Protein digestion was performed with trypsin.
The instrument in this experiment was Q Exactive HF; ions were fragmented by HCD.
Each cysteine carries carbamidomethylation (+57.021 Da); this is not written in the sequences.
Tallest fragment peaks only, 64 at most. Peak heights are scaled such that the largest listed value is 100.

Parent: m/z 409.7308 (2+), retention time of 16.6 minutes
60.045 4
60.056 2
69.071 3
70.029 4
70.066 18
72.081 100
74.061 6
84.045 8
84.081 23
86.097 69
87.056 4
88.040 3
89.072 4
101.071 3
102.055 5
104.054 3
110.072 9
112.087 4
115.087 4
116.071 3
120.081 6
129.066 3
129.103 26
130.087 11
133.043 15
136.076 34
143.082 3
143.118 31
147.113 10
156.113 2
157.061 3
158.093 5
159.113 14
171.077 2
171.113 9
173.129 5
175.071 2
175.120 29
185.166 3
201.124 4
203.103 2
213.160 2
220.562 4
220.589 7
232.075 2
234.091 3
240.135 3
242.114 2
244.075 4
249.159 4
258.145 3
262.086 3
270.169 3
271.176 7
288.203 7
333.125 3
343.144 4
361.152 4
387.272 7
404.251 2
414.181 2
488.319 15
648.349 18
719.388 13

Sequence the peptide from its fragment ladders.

The 2+ precursor ion, m/z 409.7308, has neutral mass 817.447 Da.

Take water plus a proton (19.018) as the start and read the y series from the C-terminus:
y1 175.120: +156.102 = R
y2 288.203: +113.083 = L/I
y3 387.272: +99.069 = V
y4 488.319: +101.047 = T
y5 648.349: +160.030 = C(+57.02)
y6 719.388: +71.039 = A
Last y -> MH+ (whole peptide): 99.07 = V

The matched peptide reads VACTVLR and has a calculated mass of 817.448 Da. The mass differences alone cannot distinguish L from I.

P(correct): 0.99
Fragment annotation: imm. V (72.081) | imm. L/I (86.097) | a2 (143.118) | y1 (175.120) | y5 (648.349) | imm. C(cam) (133.043) | y4 (488.319) | y6 (719.388) | b2 (171.113) | y2-NH3 (271.176) | y3 (387.272) | y2 (288.203) | imm. T (74.061) | int TV-CO (173.129) | y1-NH3 (158.093) | int CTV-H2O (343.144) | int TV (201.124) | int CTV (361.152) | imm. R-NH3 (112.087) | int CT-H2O (244.075) | int VL-CO (185.166) | int ACT (333.125) | int CT (262.086) | int CT-CO (234.091) | int AC (232.075) | int VL (213.160) | b4-H2O (414.181)